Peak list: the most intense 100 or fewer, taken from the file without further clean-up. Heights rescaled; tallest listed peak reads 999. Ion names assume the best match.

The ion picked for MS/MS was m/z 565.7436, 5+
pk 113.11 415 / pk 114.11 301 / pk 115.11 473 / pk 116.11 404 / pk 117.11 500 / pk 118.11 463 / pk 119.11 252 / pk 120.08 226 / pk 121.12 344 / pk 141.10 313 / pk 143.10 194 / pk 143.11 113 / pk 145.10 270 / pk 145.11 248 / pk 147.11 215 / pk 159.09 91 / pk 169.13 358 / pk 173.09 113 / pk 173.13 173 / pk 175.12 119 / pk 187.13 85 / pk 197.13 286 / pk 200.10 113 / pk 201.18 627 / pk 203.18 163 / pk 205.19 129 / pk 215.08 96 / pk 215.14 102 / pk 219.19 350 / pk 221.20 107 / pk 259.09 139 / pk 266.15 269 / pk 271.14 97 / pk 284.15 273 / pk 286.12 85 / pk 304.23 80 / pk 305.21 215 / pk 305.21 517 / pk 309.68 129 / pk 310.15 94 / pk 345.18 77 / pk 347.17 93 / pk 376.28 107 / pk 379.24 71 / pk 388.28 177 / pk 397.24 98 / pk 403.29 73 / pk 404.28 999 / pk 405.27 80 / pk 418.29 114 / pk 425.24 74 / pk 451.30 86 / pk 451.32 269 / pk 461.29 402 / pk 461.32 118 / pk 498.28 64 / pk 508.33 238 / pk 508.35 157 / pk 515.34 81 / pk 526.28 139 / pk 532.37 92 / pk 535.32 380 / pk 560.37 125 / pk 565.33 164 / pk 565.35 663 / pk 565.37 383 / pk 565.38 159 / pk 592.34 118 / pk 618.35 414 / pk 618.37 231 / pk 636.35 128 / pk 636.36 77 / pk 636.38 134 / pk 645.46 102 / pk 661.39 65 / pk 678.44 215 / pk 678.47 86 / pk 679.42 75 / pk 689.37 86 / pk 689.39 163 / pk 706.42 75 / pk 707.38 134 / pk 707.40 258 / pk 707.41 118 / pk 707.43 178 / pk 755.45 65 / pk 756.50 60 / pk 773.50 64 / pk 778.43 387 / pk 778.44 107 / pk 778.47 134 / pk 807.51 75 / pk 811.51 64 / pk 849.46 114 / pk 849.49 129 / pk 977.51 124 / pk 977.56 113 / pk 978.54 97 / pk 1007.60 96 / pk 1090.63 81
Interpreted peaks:
ion	m/z
y1	451.32
y2	508.35
y4	678.44
y5	807.51
y7	1007.60
b1	404.28
b2	535.32
b3	636.38
b4	707.41
b5	778.44
b6	849.49
b7	977.56
b8	1090.63
b10 2+	811.51
b3-H2O	618.35
b4-H2O	689.39
a1	376.28
int PVSL	397.24
int LVK(+304.21)	645.46
reporter	113.11
reporter	114.11
reporter	115.11
reporter	116.11
reporter	117.11
reporter	118.11
reporter	119.11
reporter	121.12
First choice: (+304.21)-VMTAAAQLVK(+304.21)PVSLELGGK(+304.21)
Estimated probability: 0.99
PTMs: an iTRAQ 8-plex tag on the N-terminus, an iTRAQ 8-plex tag on K10 and an iTRAQ 8-plex tag on K19; Monoisotopic mass: 2823.7024 Da; Precursor error: -7.3 ppm; Bond coverage: 14 of 18; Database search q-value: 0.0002; Precursor neutral mass: 2823.682 Da

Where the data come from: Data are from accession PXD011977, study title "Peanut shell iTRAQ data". In terms of species, the sample is from Arachis hypogaea. Protein cleavage by trypsin. Data acquired on TripleTOF 5600.